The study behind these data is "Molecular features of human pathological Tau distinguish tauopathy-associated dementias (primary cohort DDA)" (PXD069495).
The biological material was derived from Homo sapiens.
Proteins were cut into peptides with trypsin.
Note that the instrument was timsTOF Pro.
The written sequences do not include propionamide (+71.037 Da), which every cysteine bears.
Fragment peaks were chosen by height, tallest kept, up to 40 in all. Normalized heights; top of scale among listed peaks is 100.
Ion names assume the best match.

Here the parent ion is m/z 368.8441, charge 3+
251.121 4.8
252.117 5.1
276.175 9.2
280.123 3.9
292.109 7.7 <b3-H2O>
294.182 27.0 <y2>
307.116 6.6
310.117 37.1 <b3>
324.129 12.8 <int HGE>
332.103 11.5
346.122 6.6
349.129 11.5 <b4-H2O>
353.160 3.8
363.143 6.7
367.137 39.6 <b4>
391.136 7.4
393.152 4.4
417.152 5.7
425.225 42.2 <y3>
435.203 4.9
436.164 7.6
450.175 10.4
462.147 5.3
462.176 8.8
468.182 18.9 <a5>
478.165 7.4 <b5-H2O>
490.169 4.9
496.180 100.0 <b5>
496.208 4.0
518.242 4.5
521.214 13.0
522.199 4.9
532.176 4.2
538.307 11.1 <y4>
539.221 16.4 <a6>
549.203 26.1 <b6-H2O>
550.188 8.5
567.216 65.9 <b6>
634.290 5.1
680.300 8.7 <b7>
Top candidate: DGHGEAIMFK (0.99)
Modified residues: none | Formula: C48H73N13O15S | Error: +3.2 ppm | Explained intensity: 73% | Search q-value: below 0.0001 | Taxon: Homo sapiens | Observed mass: 1103.510 Da